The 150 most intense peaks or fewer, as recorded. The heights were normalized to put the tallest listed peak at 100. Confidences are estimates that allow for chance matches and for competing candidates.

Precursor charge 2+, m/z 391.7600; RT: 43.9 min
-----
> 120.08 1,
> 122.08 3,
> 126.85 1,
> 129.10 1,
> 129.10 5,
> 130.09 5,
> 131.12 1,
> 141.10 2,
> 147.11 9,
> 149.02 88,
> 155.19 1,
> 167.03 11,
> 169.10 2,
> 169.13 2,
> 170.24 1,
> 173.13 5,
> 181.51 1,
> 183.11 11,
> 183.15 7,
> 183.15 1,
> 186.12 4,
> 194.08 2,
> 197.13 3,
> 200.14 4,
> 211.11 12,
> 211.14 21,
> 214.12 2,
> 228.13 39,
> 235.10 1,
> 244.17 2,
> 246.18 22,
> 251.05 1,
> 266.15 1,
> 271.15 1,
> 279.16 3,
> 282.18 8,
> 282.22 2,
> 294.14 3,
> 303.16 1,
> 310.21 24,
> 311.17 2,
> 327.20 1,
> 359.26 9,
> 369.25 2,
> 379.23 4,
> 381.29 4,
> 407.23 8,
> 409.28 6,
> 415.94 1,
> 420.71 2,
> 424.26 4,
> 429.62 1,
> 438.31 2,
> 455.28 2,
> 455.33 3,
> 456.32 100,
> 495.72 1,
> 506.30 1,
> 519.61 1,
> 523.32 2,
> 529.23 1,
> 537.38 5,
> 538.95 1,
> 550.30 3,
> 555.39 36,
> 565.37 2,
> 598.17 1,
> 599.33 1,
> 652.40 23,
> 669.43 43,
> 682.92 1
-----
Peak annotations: 147.11 (y1 +K), 246.18 (y2 +V), 359.26 (y3 +L), 456.32 (y4 +P), 555.39 (y5 +V), 669.43 (y6 +N), 228.13 (b2 +LN), 327.20 (b3 +V), 424.26 (b4 +P), 129.10 (y1-18), 130.09 (y1-17), 438.31 (y4-18), 652.40 (y6-17), 211.11 (b2-17), 407.23 (b4-17), 200.14 (a2), 169.13 (VP-28 internal), 183.15 (PL-28 internal), 186.12 (NV-28 internal), 197.13 (VP internal), 211.14 (PL internal), 214.12 (NV internal), 310.21 (VPL internal), 311.17 (NVP internal), 409.28 (VPLV internal)
Putative IDs:
#1 LNVPLVK	99%
Mods: none | Theoretical neutral mass: 781.5062 Da | Share of listed intensity explained: 66% | Bond coverage: 6 of 6 | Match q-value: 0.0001 | Measured neutral mass: 781.505 Da

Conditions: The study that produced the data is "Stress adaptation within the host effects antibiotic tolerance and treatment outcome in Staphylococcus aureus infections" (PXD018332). Origin (species): Staphylococcus aureus. The digest was prepared with trypsin. Acquisition instrument: Q Exactive.